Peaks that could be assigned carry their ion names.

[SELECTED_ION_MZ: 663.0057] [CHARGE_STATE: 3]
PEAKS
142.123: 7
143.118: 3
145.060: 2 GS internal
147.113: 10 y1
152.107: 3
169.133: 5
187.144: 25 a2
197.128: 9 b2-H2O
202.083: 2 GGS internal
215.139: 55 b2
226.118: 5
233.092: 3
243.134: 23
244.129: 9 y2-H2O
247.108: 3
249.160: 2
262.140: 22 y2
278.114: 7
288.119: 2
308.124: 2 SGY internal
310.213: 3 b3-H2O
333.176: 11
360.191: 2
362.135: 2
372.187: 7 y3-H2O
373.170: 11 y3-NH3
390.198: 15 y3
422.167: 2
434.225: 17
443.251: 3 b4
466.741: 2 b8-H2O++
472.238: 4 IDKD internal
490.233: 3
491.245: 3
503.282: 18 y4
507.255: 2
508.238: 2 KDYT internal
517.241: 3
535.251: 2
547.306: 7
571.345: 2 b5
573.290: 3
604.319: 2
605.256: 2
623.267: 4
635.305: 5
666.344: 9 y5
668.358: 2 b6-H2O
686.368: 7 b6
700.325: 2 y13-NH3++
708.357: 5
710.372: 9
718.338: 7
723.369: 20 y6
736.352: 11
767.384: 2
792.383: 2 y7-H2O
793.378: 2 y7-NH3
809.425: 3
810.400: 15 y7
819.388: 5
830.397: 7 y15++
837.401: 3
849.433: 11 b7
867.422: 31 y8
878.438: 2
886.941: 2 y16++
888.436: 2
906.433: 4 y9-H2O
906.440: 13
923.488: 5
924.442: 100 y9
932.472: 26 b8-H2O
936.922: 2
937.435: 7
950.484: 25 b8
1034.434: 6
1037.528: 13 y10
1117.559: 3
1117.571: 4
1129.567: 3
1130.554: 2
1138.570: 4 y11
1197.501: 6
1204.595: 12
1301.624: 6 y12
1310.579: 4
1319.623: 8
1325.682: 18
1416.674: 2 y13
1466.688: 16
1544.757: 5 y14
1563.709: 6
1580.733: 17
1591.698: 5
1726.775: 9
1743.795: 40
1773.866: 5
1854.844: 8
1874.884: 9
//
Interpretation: ITIDKDYTIGGSGYLQDK [secure, 99%]
Mods: none; Formula: C88H139N21O31; Theoretical neutral mass: 1985.9946 Da; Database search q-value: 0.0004; Measured neutral mass: 1985.995 Da; Order taken from the database: I1-T2

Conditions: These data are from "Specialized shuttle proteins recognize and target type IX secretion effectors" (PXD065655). The sample is from Flavobacterium johnsoniae. The enzyme used for digestion was trypsin. The peptides were measured on Q Exactive Plus. Fragments with a clear isotope pattern were recalculated as singly charged ions.